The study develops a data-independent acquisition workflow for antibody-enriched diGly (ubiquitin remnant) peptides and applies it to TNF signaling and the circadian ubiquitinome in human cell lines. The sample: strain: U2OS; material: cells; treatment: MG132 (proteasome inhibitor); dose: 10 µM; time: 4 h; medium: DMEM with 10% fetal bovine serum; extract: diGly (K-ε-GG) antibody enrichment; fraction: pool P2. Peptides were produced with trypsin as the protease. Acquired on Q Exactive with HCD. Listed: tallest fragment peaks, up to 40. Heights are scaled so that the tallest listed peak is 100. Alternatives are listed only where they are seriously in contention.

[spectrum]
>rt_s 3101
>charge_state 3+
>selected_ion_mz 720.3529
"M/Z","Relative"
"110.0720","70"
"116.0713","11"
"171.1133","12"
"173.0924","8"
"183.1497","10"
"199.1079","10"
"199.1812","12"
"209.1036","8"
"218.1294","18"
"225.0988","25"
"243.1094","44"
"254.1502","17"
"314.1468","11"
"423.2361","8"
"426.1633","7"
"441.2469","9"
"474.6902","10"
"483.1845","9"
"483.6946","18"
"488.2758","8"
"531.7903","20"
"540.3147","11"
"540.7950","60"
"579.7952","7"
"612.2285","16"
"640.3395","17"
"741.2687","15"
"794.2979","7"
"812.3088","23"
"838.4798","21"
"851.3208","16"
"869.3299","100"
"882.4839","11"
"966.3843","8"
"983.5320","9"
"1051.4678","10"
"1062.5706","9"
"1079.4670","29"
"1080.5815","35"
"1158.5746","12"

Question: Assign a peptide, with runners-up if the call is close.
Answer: TEDHEEAGPLPTK(+114.04)VNLAHS, 99%

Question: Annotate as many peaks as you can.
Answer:
imm(H)	110.0720
internal PT-CO	171.1133
internal PT	199.1079
internal AH	209.1036
y2-H2O+	225.0988
y2+	243.1094
y3+	314.1468
internal PTK(+114.04)-H2O	423.2361
b8-H2O++	426.1633
internal PTK(+114.04)	441.2469
b9-H2O++	474.6902
b4+	483.1845
b9++	483.6946
y9-H2O++	531.7903
internal PTK(+114.04)V	540.3147
y9++	540.7950
b5+	612.2285
y6+	640.3395
b6+	741.2687
b7-H2O+	794.2979
b7+	812.3088
b8-H2O+	851.3208
b8+	869.3299
y7+	882.4839
b9+	966.3843
y8+	983.5320
a10+	1051.4678
y9-H2O+	1062.5706
b10+	1079.4670
y9+	1080.5815

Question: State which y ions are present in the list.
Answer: y2, y3, y6, y7, y8 and y9.

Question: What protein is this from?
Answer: Transmembrane protein 59 (TMEM59, Q9BXS4), residues 303 to 321.

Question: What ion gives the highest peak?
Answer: Peak m/z 869.3299 -> b8+: the first 8 residues (TEDHEEAG), charge 1+.